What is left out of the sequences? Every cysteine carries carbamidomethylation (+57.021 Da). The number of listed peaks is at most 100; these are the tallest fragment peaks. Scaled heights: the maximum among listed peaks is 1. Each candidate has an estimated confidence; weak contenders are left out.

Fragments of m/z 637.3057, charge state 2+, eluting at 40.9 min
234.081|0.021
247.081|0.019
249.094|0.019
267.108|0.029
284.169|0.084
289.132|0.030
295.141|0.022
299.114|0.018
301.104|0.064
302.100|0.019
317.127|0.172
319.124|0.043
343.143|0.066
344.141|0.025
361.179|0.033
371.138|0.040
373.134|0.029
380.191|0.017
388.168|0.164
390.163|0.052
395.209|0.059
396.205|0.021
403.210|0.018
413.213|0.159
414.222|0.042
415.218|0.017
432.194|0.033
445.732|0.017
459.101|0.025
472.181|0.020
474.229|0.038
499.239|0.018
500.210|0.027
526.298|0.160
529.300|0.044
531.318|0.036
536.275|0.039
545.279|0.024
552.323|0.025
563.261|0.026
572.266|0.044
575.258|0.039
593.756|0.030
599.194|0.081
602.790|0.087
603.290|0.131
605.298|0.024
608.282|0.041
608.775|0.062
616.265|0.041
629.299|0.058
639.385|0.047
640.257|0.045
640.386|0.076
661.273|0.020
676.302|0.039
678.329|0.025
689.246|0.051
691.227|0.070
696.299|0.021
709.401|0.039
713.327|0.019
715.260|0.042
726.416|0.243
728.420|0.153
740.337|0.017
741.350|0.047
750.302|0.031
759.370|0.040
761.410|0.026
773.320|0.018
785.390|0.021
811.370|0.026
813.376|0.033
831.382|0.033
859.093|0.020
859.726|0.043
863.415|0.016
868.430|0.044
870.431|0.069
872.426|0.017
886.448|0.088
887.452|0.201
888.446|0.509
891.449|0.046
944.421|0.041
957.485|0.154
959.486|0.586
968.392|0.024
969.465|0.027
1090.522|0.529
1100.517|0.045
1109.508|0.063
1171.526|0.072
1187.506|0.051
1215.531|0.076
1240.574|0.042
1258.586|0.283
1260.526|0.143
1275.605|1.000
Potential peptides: {"ANMACSLIEHK": "99%"}
PTMs: only the fixed ones
Formula: C52H88N16O17S2
Calculated monoisotopic mass: 1272.5955 Da
Error: +1.1 ppm
Bonds covered: 7 of 10
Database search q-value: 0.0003
Taxon: Flavobacterium johnsoniae
Neutral mass: 1272.597 Da
Termini: one end was not made by the enzyme
Residues the ladder does not order: A1-M3, H10-K11
Annotation: 284.169 (y2); 413.213 (y3); 526.298 (y4); 639.385 (y5); 726.416 (y6); 886.448 (y7); 957.485 (y8); 317.127 (b3); 388.168 (b4); 395.209 (y3-H2O); 709.401 (y6-NH3); 868.430 (y7-H2O); 299.114 (b3-H2O); 371.138 (b4-NH3); 1109.508 (b10-H2O); 289.132 (a3)

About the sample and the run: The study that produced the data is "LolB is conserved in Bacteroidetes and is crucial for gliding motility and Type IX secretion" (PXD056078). Biological source: Flavobacterium johnsoniae. Protease used: trypsin. Measurements were performed with timsTOF Pro as the instrument.